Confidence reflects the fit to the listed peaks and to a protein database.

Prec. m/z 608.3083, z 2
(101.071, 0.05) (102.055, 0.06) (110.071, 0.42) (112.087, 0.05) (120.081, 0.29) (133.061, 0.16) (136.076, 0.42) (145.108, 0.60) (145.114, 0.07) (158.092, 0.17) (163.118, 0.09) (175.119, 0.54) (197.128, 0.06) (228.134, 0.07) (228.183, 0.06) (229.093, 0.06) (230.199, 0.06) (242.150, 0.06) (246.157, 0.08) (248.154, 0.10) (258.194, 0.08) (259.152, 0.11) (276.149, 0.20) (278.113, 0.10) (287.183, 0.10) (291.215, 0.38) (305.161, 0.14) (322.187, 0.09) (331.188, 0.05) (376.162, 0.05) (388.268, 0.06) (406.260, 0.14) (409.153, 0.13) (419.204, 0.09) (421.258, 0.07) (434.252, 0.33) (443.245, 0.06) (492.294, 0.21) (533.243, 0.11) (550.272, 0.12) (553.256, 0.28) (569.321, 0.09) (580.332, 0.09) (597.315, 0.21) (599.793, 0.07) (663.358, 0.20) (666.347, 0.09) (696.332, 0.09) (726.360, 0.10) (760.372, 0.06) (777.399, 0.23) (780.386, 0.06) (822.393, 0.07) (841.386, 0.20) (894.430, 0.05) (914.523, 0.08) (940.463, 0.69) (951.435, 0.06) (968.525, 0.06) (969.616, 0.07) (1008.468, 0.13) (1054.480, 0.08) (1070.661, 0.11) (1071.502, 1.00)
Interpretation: (itraq4)-MYNINNFR (confident, 99%)
PTMs: an iTRAQ 4-plex tag on the N-terminus; Theoretical neutral mass: 1214.5988 Da; Error: +2.7 ppm; Share of listed intensity explained: 46%; Backbone bonds with an ion: 7 of 7; Protein: Solute carrier organic anion transporter family member (Slco1a5, A0A0G2JDD1); Neutral mass: 1214.602 Da; Order not fixed by the main ion series: none
Explained peaks: {"imm. R-NH3": 112.09, "imm. F": 120.08, "imm. Y": 136.08, "tag ion": 145.11, "y1-NH3": 158.09, "y1": 175.12, "a1": 248.15, "b1": 276.15, "y2-NH3": 305.16, "y2": 322.19, "NNF internal": 376.16, "y3-NH3": 419.20, "y4-NH3": 533.24, "y4": 550.27, "b3": 553.26, "precursor-NH3^2+": 599.79, "y5": 663.36, "b4": 666.35, "y6-NH3": 760.37, "y6": 777.40, "b5": 780.39, "b6": 894.43, "y7": 940.46}

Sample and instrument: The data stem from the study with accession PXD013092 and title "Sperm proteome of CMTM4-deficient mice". This sample is of Mus musculus origin. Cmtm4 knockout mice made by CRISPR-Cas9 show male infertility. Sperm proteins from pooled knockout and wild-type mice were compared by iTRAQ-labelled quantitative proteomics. Conditions of this sample: material: sperm; itraq mix: Cmtm4 knockout and wild type. enzyme=trypsin. Mass spectrometer used: Q Exactive.